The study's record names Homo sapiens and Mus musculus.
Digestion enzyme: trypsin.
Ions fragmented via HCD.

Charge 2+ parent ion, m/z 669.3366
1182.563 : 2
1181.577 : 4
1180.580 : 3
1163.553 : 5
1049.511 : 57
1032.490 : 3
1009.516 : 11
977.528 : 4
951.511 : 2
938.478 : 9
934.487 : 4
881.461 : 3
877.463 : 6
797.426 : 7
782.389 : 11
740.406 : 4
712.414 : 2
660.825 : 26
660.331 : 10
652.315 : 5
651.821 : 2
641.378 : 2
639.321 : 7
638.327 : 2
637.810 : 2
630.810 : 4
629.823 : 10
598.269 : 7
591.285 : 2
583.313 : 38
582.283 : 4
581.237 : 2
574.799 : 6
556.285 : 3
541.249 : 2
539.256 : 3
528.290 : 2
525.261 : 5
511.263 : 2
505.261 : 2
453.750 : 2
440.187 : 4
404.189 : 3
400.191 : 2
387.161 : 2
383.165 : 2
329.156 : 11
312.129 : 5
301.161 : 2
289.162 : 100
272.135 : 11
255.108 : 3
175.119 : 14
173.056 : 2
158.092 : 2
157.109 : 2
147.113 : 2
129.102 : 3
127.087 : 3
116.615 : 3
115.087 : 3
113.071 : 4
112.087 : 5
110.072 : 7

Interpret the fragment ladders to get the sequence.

At charge 2+, a precursor m/z of 669.3366 gives a neutral mass of 1336.659 Da.

The y-ion series, read from the C-terminus, with a start of 19.018 (water plus a proton):
y1 175.119: +156.101 = R
y2 289.162: +114.043 = N
y3 404.189: +115.027 = D
y4 541.249: +137.060 = H
y5 598.269: +57.020 = G
y7 782.389: +184.120 = possibly A + L/I
y8 881.461: +99.072 = V
y9 938.478: +57.017 = G
y10 1009.516: +71.038 = A
Remainder from the last y ion to MH+: 328.15 = residues not identified by this step

Starting from a proton (1.007), the b series reads from the N-terminus:
b2 173.056: +172.049 = possibly D + G
b3 329.156: +156.100 = R
b4 400.191: +71.035 = A
b 556.285: +156.094 = possibly R, or G + V
b 740.406: +184.121 = possibly A + L/I
b 797.426: +57.020 = G
b 934.487: +137.061 = H
b 1049.511: +115.024 = D
b 1163.553: +114.042 = N
Mass difference, last b ion to MH+ minus H2O: 156.10 = R

What the steps support is [gap 172.049]RAGV[gap 184.121]GHDNR; they leave the rest open.

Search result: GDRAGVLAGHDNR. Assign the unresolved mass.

172.049 = GD (calculated 172.048)
184.121 = LA (calculated 184.121)
Calculated mass 1336.660 Da; observed 1336.659 Da.

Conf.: very strong
Assigned peaks:
mz,ion
175.119,y1
289.162,y2
404.189,y3
541.249,y4
598.269,y5
782.389,y7
881.461,y8
938.478,y9
1009.516,y10
505.261,y10 2+
583.313,y11 2+
173.056,b2
329.156,b3
400.191,b4
556.285,b6
740.406,b8
797.426,b9
934.487,b10
1049.511,b11
525.261,b11 2+
1163.553,b12
582.283,b12 2+
157.109,y1-H2O
158.092,y1-NH3
272.135,y2-NH3
387.161,y3-NH3
581.237,y5-NH3
574.799,y11-NH3 2+
312.129,b3-NH3
383.165,b4-NH3
440.187,b5-NH3
539.256,b6-NH3
1032.490,b11-NH3
301.161,a3
528.290,a6
712.414,a8
660.331,p-H2O 2+
660.825,p-NH3 2+
110.072,imm H
112.087,imm R-NH3